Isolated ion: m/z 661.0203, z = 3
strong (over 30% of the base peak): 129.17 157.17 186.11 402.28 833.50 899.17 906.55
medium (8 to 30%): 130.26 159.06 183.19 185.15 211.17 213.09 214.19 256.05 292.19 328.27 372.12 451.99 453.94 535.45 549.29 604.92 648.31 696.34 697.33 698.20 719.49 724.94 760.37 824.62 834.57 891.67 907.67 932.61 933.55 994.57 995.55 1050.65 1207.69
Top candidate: AIADYKINGEPLFFPSAK [90%]
Molecular formula: C94H141N21O26 | Bonds covered: 7 of 17 | Observed mass: 1980.039 Da | Order taken from the database: A1-I2, Y5-E10, P11-L12, P15-K18
Matched peaks:
mz,ion
129.17,y1-H2O
157.17,a2
185.15,b2
186.11,b4^2
256.05,b3
402.28,y4
453.94,y8^2
549.29,y5
696.34,y6
899.17,y16^2
906.55,y8
907.67,y8 13C

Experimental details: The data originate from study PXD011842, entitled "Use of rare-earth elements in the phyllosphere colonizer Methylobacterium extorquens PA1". Sampled organism(s): Methylorubrum extorquens PA1. Peptides were produced with trypsin as the protease. Spectra were recorded on Orbitrap Fusion using HCD fragmentation. Low-resolution MS/MS; allow 0.5 m/z on fragment masses.